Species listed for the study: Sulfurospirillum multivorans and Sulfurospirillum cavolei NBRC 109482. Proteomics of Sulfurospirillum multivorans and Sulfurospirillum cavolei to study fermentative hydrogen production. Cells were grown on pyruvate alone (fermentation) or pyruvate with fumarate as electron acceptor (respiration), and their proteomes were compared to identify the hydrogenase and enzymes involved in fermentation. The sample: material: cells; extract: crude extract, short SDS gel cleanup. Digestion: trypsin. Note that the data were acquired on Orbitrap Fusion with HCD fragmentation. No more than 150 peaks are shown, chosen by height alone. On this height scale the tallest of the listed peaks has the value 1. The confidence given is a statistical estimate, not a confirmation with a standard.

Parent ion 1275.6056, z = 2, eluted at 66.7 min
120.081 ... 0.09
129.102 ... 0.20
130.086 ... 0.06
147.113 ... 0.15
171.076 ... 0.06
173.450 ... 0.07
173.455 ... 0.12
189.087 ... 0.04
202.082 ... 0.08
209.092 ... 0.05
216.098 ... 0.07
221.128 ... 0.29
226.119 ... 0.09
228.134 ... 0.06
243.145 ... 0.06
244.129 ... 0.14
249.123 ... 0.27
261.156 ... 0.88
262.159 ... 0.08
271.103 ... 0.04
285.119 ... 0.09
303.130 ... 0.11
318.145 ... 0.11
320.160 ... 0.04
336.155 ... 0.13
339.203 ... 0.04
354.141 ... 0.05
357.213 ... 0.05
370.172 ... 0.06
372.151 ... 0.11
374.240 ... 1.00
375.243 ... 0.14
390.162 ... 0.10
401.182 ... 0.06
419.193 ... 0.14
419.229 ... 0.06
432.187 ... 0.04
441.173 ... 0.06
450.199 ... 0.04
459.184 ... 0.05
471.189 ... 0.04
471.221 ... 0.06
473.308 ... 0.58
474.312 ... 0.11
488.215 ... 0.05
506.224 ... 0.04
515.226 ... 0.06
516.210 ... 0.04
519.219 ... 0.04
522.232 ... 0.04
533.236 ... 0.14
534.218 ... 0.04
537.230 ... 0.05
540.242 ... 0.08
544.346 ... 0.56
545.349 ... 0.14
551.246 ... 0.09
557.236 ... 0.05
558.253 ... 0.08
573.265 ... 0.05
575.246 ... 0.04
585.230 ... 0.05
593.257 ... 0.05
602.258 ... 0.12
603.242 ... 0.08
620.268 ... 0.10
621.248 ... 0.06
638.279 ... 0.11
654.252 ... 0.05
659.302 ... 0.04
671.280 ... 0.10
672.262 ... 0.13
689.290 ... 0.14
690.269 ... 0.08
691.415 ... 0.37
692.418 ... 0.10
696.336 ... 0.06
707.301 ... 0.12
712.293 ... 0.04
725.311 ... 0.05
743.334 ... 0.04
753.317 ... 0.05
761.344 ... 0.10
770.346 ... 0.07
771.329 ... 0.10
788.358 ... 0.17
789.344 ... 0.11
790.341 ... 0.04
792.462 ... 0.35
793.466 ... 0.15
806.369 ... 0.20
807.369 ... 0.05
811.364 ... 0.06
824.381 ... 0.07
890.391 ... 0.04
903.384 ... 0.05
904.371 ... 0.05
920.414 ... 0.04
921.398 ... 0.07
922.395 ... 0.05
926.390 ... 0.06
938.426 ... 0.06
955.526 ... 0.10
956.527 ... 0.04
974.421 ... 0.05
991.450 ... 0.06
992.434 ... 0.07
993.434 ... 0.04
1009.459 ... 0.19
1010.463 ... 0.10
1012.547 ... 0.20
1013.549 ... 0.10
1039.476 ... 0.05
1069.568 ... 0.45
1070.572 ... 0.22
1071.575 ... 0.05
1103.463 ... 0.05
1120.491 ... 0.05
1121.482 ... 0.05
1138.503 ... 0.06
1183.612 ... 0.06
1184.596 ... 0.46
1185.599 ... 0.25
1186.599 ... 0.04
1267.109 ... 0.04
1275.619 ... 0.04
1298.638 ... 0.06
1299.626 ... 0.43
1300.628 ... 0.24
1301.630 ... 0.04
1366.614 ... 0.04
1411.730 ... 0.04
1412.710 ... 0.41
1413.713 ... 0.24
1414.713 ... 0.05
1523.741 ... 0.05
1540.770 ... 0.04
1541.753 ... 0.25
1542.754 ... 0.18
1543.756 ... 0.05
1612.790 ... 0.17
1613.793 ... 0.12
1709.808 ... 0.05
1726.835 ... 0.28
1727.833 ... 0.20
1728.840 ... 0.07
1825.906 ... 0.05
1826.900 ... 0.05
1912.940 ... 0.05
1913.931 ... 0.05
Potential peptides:
- TFSTNSSVNAELDN[Deamidated]GGYTFAVINK: very strong
Mods: deamidation on N14 | Formula: C111H168N28O41 | Monoisotopic mass: 2549.1922 Da | Bond coverage: 21 of 23 | From protein: Outer membrane porin (SMUL_0636, A0AA86AJX8) | Neutral mass: 2549.197 Da | Stretches of unproven order: T1-F2, T4-N5
Ion assignments:
120.08  F immonium
129.10  y1-18
130.09  y1-17
147.11  y1
171.08  int. ST-18
189.09  int. ST
202.08  int. NS
216.10  int. TN
221.13  a2
228.13  int. IN
243.15  y2-18
244.13  y2-17
249.12  b2
261.16  y2
262.16  y2 iso1
285.12  int. STN-18
303.13  int. STN
318.15  b3-18
320.16  int. TFA
336.16  b3
357.21  y3-17
374.24  y3
375.24  y3 iso1
390.16  int. STNS
419.19  b4-18
419.23  int. TFAV
450.20  int. FSTN
473.31  y4
474.31  y4 iso1
533.24  b5-18
534.22  b5-17
544.35  y5
545.35  y5 iso1
551.25  b5
620.27  b6-18
621.25  b6-17
638.28  b6
691.42  y6
692.42  y6 iso1
707.30  b7-18
725.31  b7
792.46  y7
793.47  y7 iso1
806.37  b8-18
807.37  b8-18 iso1
824.38  b8
920.41  b9-18
921.40  b9-17
922.40  b9-17 iso1
938.43  b9
955.53  y8
956.53  y8 iso1
991.45  b10-18
992.43  b10-17
993.43  b10-17 iso1
1009.46  b10
1010.46  b10 iso1
1012.55  y9
1013.55  y9 iso1
1069.57  y10
1070.57  y10 iso1
1071.58  y10 iso2
1120.49  b11-18
1121.48  b11-17
1138.50  b11
1184.60  y11
1185.60  y11 iso1
1186.60  y11 iso2
1299.63  y12
1300.63  y12 iso1
1301.63  y12 iso2
1366.61  b13
1412.71  y13
1413.71  y13 iso1
1414.71  y13 iso2
1523.74  y14-18
1541.75  y14
1542.75  y14 iso1
1543.76  y14 iso2
1612.79  y15
1613.79  y15 iso1
1709.81  y16-17
1726.84  y16
1727.83  y16 iso1
1728.84  y16 iso2
1825.91  y17
1826.90  y17 iso1
1912.94  y18
1913.93  y18 iso1